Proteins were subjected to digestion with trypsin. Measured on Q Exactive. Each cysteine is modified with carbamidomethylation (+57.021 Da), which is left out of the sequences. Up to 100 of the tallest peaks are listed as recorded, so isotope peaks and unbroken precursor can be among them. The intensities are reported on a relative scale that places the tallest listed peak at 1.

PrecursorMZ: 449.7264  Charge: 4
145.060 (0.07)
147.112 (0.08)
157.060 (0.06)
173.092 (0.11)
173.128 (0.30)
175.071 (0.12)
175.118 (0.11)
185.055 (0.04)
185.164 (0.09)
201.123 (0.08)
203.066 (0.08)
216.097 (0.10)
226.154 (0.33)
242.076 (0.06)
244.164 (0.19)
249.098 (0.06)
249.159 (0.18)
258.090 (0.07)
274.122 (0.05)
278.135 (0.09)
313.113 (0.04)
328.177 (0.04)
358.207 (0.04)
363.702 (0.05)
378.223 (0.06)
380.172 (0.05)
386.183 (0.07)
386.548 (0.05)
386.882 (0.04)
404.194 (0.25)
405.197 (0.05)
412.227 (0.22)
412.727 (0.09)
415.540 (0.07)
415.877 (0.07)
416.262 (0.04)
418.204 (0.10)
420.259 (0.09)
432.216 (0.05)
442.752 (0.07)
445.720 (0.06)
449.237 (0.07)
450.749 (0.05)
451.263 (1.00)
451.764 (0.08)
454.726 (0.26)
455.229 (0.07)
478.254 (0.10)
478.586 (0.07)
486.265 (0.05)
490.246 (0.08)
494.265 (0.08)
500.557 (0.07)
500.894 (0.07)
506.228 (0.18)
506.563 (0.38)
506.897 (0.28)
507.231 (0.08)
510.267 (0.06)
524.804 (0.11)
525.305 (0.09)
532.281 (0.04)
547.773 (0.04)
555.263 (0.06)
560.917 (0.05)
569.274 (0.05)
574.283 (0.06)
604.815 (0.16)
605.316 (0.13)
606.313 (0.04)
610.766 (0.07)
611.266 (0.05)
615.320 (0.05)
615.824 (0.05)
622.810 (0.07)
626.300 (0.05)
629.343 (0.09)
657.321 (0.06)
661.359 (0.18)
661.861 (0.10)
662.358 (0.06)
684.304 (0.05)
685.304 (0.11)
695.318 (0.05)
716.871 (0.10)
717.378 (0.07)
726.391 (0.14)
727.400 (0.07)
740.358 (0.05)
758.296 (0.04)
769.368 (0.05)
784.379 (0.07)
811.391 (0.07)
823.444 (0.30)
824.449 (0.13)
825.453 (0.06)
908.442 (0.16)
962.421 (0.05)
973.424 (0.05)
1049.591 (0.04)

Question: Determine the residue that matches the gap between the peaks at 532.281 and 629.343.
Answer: The interval measures 97.062 and matches proline (P), residue mass 97.053.

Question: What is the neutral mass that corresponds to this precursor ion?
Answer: The expression (m/z − 1.00728) × 4 evaluates to 1794.876 Da.

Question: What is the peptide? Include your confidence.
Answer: GSDSQLCPKPPPKPCK
Chance of being right: 0.99

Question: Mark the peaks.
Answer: 823.444 y7 | 404.194 y3 | 412.227 y7²⁺ | 661.359 y11²⁺ | 604.815 y10²⁺ | 726.391 y6 | 824.449 y7+i | 605.316 y10²⁺+i | 524.804 y9²⁺ | 716.871 y12-NH3²⁺ | 661.861 y11²⁺+i | 629.343 y5 | 525.305 y9²⁺+i | 412.727 y7²⁺+i | 420.259 internal PKPP | 147.112 y1 | 717.378 y12-NH3²⁺+i | 727.400 y6+i | 145.060 b2 | 386.183 y3-H2O | 662.358 y11²⁺+2i | 242.076 b3-H2O | 825.453 y7+2i | 973.424 b9 | 405.197 y3+i | 363.702 y6²⁺ | 532.281 y4

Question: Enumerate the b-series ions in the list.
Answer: b2 and b9.

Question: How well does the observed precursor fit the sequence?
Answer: +0.5 ppm, based on a calculated m/z of 449.7262.